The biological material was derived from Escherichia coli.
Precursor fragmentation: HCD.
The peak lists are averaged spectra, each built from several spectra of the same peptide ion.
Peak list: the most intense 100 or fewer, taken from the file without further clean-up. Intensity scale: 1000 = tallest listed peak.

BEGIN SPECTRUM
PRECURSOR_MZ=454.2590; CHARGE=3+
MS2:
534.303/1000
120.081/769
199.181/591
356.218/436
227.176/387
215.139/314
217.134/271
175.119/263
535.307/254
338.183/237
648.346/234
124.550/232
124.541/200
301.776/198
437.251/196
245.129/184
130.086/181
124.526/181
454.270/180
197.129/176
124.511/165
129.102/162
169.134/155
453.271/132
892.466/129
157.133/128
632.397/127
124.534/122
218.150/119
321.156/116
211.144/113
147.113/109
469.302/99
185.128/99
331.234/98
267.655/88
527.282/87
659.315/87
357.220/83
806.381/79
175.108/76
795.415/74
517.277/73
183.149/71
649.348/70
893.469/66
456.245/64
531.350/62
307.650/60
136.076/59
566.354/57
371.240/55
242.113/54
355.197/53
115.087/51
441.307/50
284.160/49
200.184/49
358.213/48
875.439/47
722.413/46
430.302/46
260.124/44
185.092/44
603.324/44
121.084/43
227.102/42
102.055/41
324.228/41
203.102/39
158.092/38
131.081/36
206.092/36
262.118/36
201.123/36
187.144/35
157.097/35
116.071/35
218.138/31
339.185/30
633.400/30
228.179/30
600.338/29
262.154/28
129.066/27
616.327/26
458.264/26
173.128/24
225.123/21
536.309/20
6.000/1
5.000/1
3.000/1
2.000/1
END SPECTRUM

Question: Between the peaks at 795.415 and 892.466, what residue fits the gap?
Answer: Subtraction gives 97.051, which matches the residue mass of proline (P) (97.053).

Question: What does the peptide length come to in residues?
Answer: 11 residues.

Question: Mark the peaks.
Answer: y1 +R (175.119); y2 +Y (338.183); y3 +V (437.251); y4 +P (534.303); y4^2+ (267.655); y5 +N (648.346); y6 +F (795.415); y7 +P (892.466); b2 +LL (227.176); b3 +E (356.218); b4 +I (469.302); b5 +P (566.354); y1-NH3 (158.092); y2-NH3 (321.156); y4-NH3 (517.277); y7-NH3 (875.439); a2 (199.181); a4 (441.307); internal-PV-CO (169.134); internal-IP-CO (183.149); internal-PV (197.129); internal-IP (211.144); internal-PF-CO (217.134); internal-PF (245.129); internal-FN (262.118); internal-IPF (358.213); internal-LEIP (453.271); immonium E (102.055); immonium F (120.081); immonium Y (136.076); immonium F isotope (121.084); a2 isotope (200.184); internal-PF-CO isotope (218.138); b2 isotope (228.179); y2 isotope (339.185); b3 isotope (357.220); y4 isotope (535.307); y4 2nd isotope (536.309); y5 isotope (649.348); y7 isotope (893.469)

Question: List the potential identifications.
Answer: LLEIPFNPVYR
P(correct): 99%

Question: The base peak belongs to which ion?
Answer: Assignment for m/z 534.303: y4, i.e. the last 4 residues (PVYR), charge 1+.

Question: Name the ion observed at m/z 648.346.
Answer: mz=648.346; ion=y5; description=the last 5 residues (NPVYR), charge 1+

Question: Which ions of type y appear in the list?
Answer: y1, y2, y3, y4, y5, y6 and y7.